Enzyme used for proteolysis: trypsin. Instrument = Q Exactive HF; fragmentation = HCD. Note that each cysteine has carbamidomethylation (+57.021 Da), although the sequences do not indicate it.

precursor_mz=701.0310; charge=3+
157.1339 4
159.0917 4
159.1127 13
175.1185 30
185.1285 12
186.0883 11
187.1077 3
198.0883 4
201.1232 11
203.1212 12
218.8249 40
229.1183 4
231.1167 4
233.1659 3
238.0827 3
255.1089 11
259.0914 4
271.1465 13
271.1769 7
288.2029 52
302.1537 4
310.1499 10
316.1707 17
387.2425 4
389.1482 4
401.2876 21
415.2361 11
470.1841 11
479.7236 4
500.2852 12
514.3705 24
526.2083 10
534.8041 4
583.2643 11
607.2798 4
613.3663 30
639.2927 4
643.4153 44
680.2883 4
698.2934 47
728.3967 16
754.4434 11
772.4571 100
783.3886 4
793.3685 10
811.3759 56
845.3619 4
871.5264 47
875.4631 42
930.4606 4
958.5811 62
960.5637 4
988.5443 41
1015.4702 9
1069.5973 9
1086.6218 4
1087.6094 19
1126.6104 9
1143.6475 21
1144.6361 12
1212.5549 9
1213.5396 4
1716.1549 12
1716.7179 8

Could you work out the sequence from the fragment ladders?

Precursor (3+) at m/z 701.0310: neutral mass 2100.071 Da.

From the C-terminus, the y series, with water plus one proton (19.018) as its origin:
y1 175.1185: +156.1007 = R
y2 288.2029: +113.0844 = L/I
y3 401.2876: +113.0847 = L/I
y4 514.3705: +113.0829 = L/I
y5 643.4153: +129.0448 = E
y6 772.4571: +129.0418 = E
y7 871.5264: +99.0693 = V
y9 1086.6218: +215.0954 = possibly N + T, or Q + S (order not shown)
y10 1143.6475: +57.0257 = G
Spacing between the final y ion and MH+: 957.43 = a stretch of undetermined residues

b series, reading in from the N-terminus, initial value a proton (1.007):
b(n) 310.1499: +309.1426 = a stretch of undetermined residues
b(n) 470.1841: +160.0342 = C(+57.02)
b(n) 583.2643: +113.0802 = L/I
b(n) 698.2934: +115.0291 = D
b(n) 811.3759: +113.0825 = L/I
b(n) 1015.4702: +204.0943 = possibly F + G (order not shown)

Between the cleavages of b 811.3759 and y 1143.6475, by the precursor mass: 147.06 = F

From these steps alone: (309.1426 Da)CLDLFG(215.0954 Da)VEELLLR. Each L may be isoleucine.

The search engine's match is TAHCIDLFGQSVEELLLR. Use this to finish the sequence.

The gap of 309.1426 is TAH, calculated 309.144.
The gap of 215.0954 is QS, calculated 215.091.
The whole peptide comes to 2100.067 Da, against 2100.071 measured.

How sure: 99%
Fragment matches: 175.12 -> y1 | 288.20 -> y2 | 401.29 -> y3 | 514.37 -> y4 | 643.42 -> y5 | 772.46 -> y6 | 871.53 -> y7 | 1086.62 -> y9 | 1143.65 -> y10 | 310.15 -> b3 | 470.18 -> b4 | 583.26 -> b5 | 698.29 -> b6 | 811.38 -> b7 | 479.72 -> b8++ | 1015.47 -> b9 | 271.18 -> y2-NH3 | 754.44 -> y6-H2O | 1069.60 -> y9-NH3 | 534.80 -> y9-H2O++ | 1126.61 -> y10-NH3 | 680.29 -> b6-H2O | 793.37 -> b7-H2O | 1212.55 -> b11-H2O | 1213.54 -> b11-NH3 | 159.11 -> int(SV-CO) | 186.09 -> int(GQ) | 187.11 -> int(SV) | 201.12 -> int(ID-CO) | 229.12 -> int(ID) | 259.09 -> int(EE) | 389.15 -> int(CID) | 526.21 -> int(HCID)
Likely also present: LAMVLFDIPDIR (2+, m/z 701.89): 185.13 -> b2 | 316.17 -> b3 | 415.24 -> b4 | 500.29 -> y4 | 613.37 -> y5 | 728.40 -> y6 | 875.46 -> y7 | 988.54 -> y8 | 1087.61 -> y9